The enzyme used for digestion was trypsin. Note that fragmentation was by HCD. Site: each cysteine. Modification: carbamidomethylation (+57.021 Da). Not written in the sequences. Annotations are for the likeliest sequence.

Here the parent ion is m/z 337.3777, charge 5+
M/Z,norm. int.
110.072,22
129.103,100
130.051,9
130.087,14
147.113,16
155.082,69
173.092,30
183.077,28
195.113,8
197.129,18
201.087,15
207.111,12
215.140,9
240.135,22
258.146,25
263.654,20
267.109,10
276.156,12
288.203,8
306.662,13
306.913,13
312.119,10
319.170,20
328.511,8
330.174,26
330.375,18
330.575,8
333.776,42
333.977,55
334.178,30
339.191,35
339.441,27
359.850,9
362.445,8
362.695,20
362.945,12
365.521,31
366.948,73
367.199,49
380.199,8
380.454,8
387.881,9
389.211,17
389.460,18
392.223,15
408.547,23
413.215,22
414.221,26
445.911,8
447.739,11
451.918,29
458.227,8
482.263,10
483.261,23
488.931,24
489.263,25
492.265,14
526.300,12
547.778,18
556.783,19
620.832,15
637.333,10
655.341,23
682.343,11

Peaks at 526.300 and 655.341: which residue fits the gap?
The gap amounts to 129.041; the matching residue is glutamate (E) at residue mass 129.043.

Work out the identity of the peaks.
* 110.072 = immonium H
* 129.103 = y1-18
* 130.087 = y1-17
* 147.113 = y1
* 173.092 = a2
* 183.077 = b2-18
* 201.087 = b2
* 207.111 = y3^2+
* 258.146 = y2-18
* 263.654 = y4^2+
* 267.109 = internal HE
* 276.156 = y2
* 312.119 = b3-18
* 319.170 = y5-18^2+
* 328.511 = y8^3+
* 333.776 = prec-18^5+
* 333.977 = prec-17^5+
* 334.178 = prec-17^5+ 13C
* 392.223 = y6^2+
* 413.215 = y3
* 414.221 = y10^3+
* 447.739 = y7-18^2+
* 451.918 = y11^3+
* 458.227 = internal KEAE
* 483.261 = y8-18^2+
* 492.265 = y8^2+
* 526.300 = y4
* 547.778 = y9-18^2+
* 556.783 = y9^2+
* 620.832 = y10^2+
* 637.333 = y5-18
* 655.341 = y5
* 682.343 = b6-18

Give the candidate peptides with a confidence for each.
  EAELKEAEKELHEK (prob. 0.99)

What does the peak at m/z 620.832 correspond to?
The ion observed at m/z 620.832 is y10^2+. It represents the last 10 residues (KEAEKELHEK), charge 2+.

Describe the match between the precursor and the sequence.
Error in ppm: -0.1 (calculated m/z 337.3777).

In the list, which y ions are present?
y1, y2, y3, y4, y5, y6, y8, y9, y10 and y11.